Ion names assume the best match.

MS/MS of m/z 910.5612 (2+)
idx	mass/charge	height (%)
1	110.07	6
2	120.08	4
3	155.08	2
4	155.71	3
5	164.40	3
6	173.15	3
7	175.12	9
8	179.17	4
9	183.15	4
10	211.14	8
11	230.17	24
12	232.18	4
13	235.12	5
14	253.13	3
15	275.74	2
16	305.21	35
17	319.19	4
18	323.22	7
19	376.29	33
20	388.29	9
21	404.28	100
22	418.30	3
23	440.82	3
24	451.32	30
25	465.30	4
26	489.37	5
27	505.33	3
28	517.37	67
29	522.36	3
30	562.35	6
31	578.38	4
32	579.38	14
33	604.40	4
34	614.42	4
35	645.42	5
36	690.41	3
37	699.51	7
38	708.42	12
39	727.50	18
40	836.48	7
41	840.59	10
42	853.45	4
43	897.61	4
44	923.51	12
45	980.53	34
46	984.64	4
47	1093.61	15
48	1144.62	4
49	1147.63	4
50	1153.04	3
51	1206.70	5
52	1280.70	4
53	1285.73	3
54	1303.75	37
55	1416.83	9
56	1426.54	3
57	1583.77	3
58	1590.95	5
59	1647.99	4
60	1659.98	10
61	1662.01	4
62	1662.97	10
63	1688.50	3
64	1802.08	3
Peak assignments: 451.32 [y1 +K(tmtpro)] | 579.38 [y2 +Q] | 708.42 [y3 +E] | 836.48 [y4 +Q] | 923.51 [y5 +S] | 980.53 [y6 +G] | 1093.61 [y7 +I] | 1206.70 [y8 +L] | 1303.75 [y9 +P] | 1416.83 [y10 +L] | 404.28 [b1 +(tmtpro)-V] | 517.37 [b2 +L] | 614.42 [b3 +P] | 727.50 [b4 +L] | 840.59 [b5 +I] | 897.61 [b6 +G] | 984.64 [b7 +S] | 562.35 [y2-NH3] | 690.41 [y3-H2O] | 1285.73 [y9-H2O] | 376.29 [a1] | 489.37 [a2] | 699.51 [a4] | 183.15 [int. LP-CO] | 211.14 [int. LP] | 305.21 [whole tag]
Likeliest peptide: (tmtpro)-VLPLIGSQEQK(tmtpro) (confidence 99%)
Mods: a TMTpro tag on the N-terminus and a TMTpro tag on K11
Explained intensity: 72%
Backbone bonds with an ion: 10 of 10
Protein match: Isoform 3 of Kinesin-like protein KIF1B (Kif1b, Q60575-3)
Residues: 857-867
Protein's organism: Mus musculus
Measured neutral mass: 1819.108 Da
Order taken from the database: none

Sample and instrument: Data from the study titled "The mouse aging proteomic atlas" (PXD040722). The material is from Mus musculus. Recorded for this sample: strain: C57BL/6J; genotype: wild type; mixed in run: ages 6, 15, 24 and 30 months. Cleavage enzyme: trypsin. The experiment used Orbitrap Fusion Lumos as its mass spectrometer.